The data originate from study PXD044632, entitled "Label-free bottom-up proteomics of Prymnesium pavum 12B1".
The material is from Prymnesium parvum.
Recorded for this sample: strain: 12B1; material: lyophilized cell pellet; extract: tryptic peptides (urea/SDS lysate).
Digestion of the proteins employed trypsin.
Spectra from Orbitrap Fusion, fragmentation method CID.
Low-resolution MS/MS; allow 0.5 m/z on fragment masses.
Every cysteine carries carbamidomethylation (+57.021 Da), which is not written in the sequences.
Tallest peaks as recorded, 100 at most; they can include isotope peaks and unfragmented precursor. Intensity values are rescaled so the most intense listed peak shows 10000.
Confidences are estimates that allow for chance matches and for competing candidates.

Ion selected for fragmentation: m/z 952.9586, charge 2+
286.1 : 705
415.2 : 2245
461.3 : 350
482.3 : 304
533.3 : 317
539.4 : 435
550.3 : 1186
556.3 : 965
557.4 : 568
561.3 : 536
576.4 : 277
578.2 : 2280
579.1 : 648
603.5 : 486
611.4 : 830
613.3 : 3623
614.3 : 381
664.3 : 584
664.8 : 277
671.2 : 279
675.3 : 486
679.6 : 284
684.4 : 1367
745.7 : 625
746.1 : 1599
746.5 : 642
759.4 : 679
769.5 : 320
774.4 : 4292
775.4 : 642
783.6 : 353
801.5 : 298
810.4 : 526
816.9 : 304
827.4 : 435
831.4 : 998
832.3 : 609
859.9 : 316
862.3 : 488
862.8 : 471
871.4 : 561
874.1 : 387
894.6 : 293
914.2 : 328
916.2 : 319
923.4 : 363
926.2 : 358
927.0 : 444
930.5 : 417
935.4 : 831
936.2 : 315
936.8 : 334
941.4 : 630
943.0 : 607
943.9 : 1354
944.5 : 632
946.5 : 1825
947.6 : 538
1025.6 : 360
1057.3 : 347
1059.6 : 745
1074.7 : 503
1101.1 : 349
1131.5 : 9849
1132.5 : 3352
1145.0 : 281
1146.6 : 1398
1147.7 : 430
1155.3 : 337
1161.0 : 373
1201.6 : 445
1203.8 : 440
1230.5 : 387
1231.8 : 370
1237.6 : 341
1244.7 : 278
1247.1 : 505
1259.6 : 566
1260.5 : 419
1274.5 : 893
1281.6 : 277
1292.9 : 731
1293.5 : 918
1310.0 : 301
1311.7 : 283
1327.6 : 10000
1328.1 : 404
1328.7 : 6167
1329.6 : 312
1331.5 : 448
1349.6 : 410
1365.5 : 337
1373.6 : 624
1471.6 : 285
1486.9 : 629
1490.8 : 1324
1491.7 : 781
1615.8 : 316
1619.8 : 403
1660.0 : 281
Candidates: {"WVEYPVPSGTWAIEDR": "99%"}
Mods: none
Share of listed intensity explained: 50%
Bonds covered: 10 of 15
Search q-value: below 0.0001
From protein: NADH dehydrogenase [ubiquinone] 1 alpha subcomplex subunit 12 (AB1Y20_023374, A0AB34JD22)
Position in protein: 110-125
Taxon: Prymnesium parvum
Neutral mass: 1903.903 Da
Annotation: 286.1 b2 | 415.2 b3 | 550.3 a4 | 578.2 b4 | 579.1 b4 isotope | 603.5 y5 | 664.3 y12++ | 675.3 b5 | 746.1 y13++ | 774.4 b6 | 775.4 b6 isotope | 810.4 y14++ | 859.9 y15++ | 871.4 b7 | 943.9 prec-H2O++ | 1131.5 y10 | 1132.5 y10 isotope | 1230.5 y11 | 1274.5 a11 | 1327.6 y12 | 1373.6 b12 | 1490.8 y13 | 1491.7 y13 isotope | 1615.8 b14 | 1619.8 y14